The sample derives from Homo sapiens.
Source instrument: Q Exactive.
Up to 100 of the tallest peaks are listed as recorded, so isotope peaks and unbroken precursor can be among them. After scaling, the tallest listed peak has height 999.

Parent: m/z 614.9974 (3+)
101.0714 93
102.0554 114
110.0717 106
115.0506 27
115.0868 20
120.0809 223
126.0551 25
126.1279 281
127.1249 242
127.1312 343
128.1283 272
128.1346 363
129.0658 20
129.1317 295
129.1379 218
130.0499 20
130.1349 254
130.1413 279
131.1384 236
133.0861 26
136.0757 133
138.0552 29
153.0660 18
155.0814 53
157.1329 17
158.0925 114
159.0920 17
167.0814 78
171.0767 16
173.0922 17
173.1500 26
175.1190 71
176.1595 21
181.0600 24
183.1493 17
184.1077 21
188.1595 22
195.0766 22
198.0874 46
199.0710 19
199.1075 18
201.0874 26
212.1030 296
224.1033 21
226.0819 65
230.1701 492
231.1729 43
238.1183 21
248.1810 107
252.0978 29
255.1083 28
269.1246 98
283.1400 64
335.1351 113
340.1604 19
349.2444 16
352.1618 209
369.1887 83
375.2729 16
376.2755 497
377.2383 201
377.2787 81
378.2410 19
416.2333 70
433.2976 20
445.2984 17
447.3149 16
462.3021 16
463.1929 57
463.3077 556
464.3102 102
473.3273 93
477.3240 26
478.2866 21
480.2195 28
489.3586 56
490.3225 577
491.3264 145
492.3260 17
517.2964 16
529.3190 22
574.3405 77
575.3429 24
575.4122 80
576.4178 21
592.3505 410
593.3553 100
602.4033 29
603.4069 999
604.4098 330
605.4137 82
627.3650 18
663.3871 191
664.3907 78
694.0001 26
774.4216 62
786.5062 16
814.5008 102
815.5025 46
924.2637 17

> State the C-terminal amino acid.
K, that is, lysine.

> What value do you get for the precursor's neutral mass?
From (m/z − 1.00728) × 3 we get 1841.970 Da.

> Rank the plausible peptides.
[+229.1629]-FLIPNAS[+79.9663]QAESK[+229.1629]
Estimated probability: 0.99

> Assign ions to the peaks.
ion	m/z
b3	603.41
b2	490.32
y2	463.31
y1	376.28
whole tag	230.17
y3	592.35
tag reporter	128.13
tag reporter	127.13
b3 isotope	604.41
internal PN	212.10
tag reporter	129.13
tag reporter	126.13
tag reporter	130.14
tag reporter	128.13
tag reporter	130.13
tag reporter	127.12
tag reporter	131.14
Imm-F	120.08
tag reporter	129.14
b1	377.24
y4	663.39
b2 isotope	491.33
Imm-E	102.06
b5	814.50
y2 isotope	464.31
y3 isotope	593.36
Imm-Q	101.07
b3 2nd isotope	605.41
y1 isotope	377.28
a3	575.41
y4 isotope	664.39
y3-H2O	574.34
internal PNA	283.14
y5-NH3	774.42
b5 isotope	815.50
whole tag isotope	231.17
internal AE	201.09
y3-H2O isotope	575.34
internal PN-CO	184.11
a3 isotope	576.42
b1 isotope	378.24
b2 2nd isotope	492.33
internal AE-CO	173.09
y2-H2O	445.30
a1	349.24
a5	786.51

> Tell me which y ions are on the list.
y1, y2, y3 and y4.

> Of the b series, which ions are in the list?
b1, b2, b3 and b5.

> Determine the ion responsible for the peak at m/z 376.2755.
The signal at m/z 376.2755 is annotated y1: the last residue (K), charge 1+.

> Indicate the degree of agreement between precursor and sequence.
Referenced to the computed m/z of 614.9971, the error is +0.5 ppm.